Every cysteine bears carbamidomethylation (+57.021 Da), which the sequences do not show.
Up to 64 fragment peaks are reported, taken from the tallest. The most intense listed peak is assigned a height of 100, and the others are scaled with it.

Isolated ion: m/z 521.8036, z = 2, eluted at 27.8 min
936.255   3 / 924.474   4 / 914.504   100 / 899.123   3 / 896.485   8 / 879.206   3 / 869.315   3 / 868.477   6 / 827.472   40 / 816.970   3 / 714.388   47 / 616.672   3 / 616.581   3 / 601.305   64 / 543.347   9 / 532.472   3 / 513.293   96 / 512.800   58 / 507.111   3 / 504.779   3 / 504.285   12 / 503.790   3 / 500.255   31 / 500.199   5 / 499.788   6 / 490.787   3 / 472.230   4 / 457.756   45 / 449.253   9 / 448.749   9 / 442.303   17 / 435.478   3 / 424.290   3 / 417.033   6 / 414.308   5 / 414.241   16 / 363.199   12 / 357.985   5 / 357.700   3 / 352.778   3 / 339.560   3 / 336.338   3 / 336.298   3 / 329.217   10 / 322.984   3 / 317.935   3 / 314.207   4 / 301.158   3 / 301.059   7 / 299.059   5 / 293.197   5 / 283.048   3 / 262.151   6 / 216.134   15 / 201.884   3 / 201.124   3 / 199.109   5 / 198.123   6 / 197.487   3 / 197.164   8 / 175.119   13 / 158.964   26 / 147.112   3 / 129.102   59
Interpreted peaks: 175.119 -> y_1 +R, 262.151 -> y_2 +S, 363.199 -> y_3 +T, 500.255 -> y_4 +H, 601.305 -> y_5 +T, 301.158 -> y_5++, 714.388 -> y_6 +L, 357.700 -> y_6++, 827.472 -> y_7 +L, 414.241 -> y_7++, 914.504 -> y_8 +S, 457.756 -> y_8++, 216.134 -> b_2 +KS, 329.217 -> b_3 +L, 442.303 -> b_4 +L, 543.347 -> b_5 +T, 868.477 -> b_8 +HTS, 896.485 -> y_8-H2O, 448.749 -> y_8-H2O++, 198.123 -> b_2-H2O, 199.109 -> b_2-NH3, 424.290 -> b_4-H2O, 414.308 -> a_4, 512.800 -> parent-H2O++, 513.293 -> parent-NH3++, 201.124 -> int SL, 314.207 -> int SLL, 449.253 -> y_8-H2O++ 13C
Putative peptide: KSLLTHTSR
Confidence in the match: very strong, 99%
Could also be: none found
Chemical formula: C44H79N15O14
Matched intensity: 74%
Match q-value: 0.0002
Order taken from the database: none

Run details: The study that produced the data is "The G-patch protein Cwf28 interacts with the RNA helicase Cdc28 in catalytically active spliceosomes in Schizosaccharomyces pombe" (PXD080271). Species sampled: Schizosaccharomyces pombe. Experimental condition: strain: h- cwf28-TAP::KanMX4; genotype: Cwf28 C-terminally TAP-tagged; material: tandem affinity purification eluate from cells; treatment: bait: Cwf28-TAP; medium: YE + 5S, 32 °C; extract: tandem affinity purification, tryptic digest. Cleavage enzyme: trypsin. Note that the data were acquired on LTQ Orbitrap Elite with HCD fragmentation.